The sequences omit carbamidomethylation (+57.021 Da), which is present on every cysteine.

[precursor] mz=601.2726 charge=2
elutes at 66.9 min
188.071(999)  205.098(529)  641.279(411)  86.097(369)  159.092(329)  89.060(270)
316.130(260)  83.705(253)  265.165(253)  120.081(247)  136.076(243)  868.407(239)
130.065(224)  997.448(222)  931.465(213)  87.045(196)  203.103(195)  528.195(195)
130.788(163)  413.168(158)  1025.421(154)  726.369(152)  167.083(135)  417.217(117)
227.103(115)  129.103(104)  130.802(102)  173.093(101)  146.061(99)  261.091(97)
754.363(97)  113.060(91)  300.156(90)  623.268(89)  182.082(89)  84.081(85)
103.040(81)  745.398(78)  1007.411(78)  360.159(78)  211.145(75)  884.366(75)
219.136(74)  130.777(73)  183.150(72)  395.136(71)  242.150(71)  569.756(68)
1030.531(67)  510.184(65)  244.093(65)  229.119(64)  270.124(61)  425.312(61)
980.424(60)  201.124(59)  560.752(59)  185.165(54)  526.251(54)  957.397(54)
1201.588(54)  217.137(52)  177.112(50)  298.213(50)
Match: LPEGEDLNEW
Match confidence: secure, 99%
Modified residues: none
Chemical formula: C53H76N12O20
Theoretical neutral mass: 1200.5299 Da
Precursor mass error: +0.6 ppm
Cleavages seen: 6 of 9
Order taken from the database: L1-P2, E3-E5
Annotation: imm. L/I at 86.097, imm. W at 159.092, a2 at 183.150, y1 at 205.098, b2 at 211.145, y2-H2O at 316.130, int. PEGE at 413.168, b5 at 526.251, int. PEGED at 528.195, b6-H2O at 623.268, b6 at 641.279, a7 at 726.369, b7 at 754.363, b8 at 868.407, b9-NH3 at 980.424, b9 at 997.448

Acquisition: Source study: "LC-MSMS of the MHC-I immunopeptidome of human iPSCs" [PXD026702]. This sample is of Homo sapiens origin. Recorded for this sample: strain: Fibro-iPSC; material: cells; treatment: interferon gamma; dose: 40 ng/mL; time: 72 hours; extract: MHC class I immunoprecipitation (W6/32). Digestion protocol: none (no protease). The instrument used was Q Exactive HF.